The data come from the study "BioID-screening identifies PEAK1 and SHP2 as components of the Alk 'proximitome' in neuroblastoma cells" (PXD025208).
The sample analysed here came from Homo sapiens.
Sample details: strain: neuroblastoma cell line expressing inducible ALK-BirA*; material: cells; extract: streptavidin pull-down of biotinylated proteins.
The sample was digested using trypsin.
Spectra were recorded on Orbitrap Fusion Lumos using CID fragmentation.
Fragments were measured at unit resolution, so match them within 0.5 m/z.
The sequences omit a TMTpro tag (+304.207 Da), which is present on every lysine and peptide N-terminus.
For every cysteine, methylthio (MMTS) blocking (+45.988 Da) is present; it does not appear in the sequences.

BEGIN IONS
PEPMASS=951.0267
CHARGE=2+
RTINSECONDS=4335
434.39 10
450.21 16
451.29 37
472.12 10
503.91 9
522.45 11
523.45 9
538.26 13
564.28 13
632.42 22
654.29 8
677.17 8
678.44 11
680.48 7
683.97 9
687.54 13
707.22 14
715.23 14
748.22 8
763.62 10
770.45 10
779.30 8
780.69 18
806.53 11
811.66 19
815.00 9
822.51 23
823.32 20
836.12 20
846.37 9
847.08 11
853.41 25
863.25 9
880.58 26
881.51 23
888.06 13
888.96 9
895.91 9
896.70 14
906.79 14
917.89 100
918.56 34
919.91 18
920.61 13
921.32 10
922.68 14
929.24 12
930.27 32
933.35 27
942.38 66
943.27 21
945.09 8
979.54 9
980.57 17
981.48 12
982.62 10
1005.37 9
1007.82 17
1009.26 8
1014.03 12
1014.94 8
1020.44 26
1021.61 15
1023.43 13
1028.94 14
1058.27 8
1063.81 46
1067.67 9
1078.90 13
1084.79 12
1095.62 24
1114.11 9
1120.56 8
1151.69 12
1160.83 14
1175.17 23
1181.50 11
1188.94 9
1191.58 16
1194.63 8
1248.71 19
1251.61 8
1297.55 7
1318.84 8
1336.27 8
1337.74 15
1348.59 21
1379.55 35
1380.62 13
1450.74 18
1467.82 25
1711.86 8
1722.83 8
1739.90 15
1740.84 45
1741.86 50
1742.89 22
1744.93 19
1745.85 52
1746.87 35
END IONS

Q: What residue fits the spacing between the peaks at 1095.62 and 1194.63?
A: Gap: 99.01 | Match: valine (V) | Residue mass: 99.07

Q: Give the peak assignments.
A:
- 451.29: y1
- 522.45: y2
- 1095.62: y7
- 1194.63: y8
- 1467.82: y10
- 434.39: b1
- 707.22: b3
- 806.53: b4
- 920.61: b5
- 1120.56: b7
- 1248.71: b8
- 1379.55: b9
- 1450.74: b10
- 942.38: prec-H2O 2+

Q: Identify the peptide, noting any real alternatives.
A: ESWVNSLQMAK
Assignment confidence: 99%

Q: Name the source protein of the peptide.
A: Rho guanine nucleotide exchange factor 10 (ARHGEF10, O15013), residues 841 to 851.

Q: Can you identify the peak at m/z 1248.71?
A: The peak at m/z 1248.71 is the ion b8, which here means the first 8 residues (ESWVNSLQ), charge 1+.

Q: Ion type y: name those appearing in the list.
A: y1, y2, y7, y8 and y10.

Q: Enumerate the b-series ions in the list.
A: b1, b3, b4, b5, b7, b8, b9 and b10.